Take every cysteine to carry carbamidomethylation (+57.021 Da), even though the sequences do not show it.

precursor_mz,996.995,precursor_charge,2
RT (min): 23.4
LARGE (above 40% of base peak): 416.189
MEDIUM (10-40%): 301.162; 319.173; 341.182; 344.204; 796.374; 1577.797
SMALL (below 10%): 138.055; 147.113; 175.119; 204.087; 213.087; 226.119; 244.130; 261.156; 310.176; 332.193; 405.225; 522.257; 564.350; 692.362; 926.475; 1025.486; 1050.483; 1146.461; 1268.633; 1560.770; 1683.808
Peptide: SGRDPNHFRPHGLPDKY (prob. 90%)
Mods: none
Explained intensity: 67%
Precursor neutral mass: 1991.975 Da
Explained peaks: 310.176 = y2 | 522.257 = y4 | 692.362 = y6 | 926.475 = y8 | 1577.797 = y13 | 301.162 = b3 | 416.189 = b4 | 1683.808 = b15 | 1560.770 = y13-NH3 | 1050.483 = b9-NH3 | 213.087 = internal DP | 244.130 = internal DK | 341.182 = internal PDK | 405.225 = internal PHGL

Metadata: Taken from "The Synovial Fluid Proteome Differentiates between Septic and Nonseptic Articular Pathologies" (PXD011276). The sample was prepared from Equus caballus. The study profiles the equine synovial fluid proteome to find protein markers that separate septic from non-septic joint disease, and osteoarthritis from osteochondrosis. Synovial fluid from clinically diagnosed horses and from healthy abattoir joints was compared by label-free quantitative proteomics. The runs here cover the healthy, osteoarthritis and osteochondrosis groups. Conditions of this sample: material: synovial fluid; health: healthy; collection: post mortem, abattoir; extract: ProteoMiner low-abundance protein enrichment, on-bead tryptic digest. Enzymatic digestion was performed using trypsin. Spectrometer: Q Exactive.